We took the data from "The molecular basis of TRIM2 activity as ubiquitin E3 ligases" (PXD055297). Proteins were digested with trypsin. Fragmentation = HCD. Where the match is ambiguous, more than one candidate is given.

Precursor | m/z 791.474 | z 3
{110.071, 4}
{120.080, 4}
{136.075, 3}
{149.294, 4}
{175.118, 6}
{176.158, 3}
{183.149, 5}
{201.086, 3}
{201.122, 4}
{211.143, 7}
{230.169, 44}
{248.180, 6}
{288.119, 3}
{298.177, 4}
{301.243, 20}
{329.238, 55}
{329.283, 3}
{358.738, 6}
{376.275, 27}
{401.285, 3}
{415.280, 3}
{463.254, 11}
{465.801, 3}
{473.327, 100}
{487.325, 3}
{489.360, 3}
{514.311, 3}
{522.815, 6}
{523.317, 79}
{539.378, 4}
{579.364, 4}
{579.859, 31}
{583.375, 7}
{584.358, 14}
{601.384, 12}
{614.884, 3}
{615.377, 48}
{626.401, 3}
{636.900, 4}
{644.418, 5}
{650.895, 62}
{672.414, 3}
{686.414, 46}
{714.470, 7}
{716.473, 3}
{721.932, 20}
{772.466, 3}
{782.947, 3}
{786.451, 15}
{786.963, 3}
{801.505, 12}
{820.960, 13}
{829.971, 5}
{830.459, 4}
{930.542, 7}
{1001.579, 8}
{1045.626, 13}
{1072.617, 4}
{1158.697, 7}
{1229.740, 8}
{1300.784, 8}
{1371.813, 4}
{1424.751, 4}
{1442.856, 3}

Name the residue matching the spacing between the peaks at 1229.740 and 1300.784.
The spacing of 71.044 matches alanine (A), whose residue mass is 71.037.

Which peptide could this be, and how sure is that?
[TMT6plex]-K[TMT6plex]EITDIAAAAESLQPK[TMT6plex] - 99%

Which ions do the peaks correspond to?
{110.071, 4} none
{120.080, 4} none
{136.075, 3} none
{149.294, 4} none
{175.118, 6} none
{176.158, 3} none
{183.149, 5} none
{201.086, 3} internal AE
{201.122, 4} internal SL
{211.143, 7} none
{230.169, 44} whole tag
{248.180, 6} none
{288.119, 3} internal AES
{298.177, 4} none
{301.243, 20} none
{329.238, 55} none
{329.283, 3} none
{358.738, 6} b2++
{376.275, 27} y1
{401.285, 3} none
{415.280, 3} b3++
{463.254, 11} none
{465.801, 3} b4++
{473.327, 100} y2
{487.325, 3} none
{489.360, 3} none
{514.311, 3} b5-H2O++
{522.815, 6} none
{523.317, 79} b5++
{539.378, 4} none
{579.364, 4} none
{579.859, 31} b6++
{583.375, 7} y3-H2O
{584.358, 14} y3-NH3
{601.384, 12} y3
{614.884, 3} none
{615.377, 48} b7++
{626.401, 3} none
{636.900, 4} none
{644.418, 5} none
{650.895, 62} b8++
{672.414, 3} none
{686.414, 46} b9++
{714.470, 7} y4
{716.473, 3} b2
{721.932, 20} b10++
{772.466, 3} none
{782.947, 3} none
{786.451, 15} b11++
{786.963, 3} none
{801.505, 12} y5
{820.960, 13} b12-H2O++
{829.971, 5} b12++
{830.459, 4} none
{930.542, 7} y6
{1001.579, 8} y7
{1045.626, 13} b5
{1072.617, 4} y8
{1158.697, 7} none
{1229.740, 8} b7
{1300.784, 8} b8
{1371.813, 4} b9
{1424.751, 4} none
{1442.856, 3} b10

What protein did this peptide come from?
Helicase SRCAP (SRCAP, Q6ZRS2, Homo sapiens), residues 582 to 597; it is shared, with other genes numbering 2.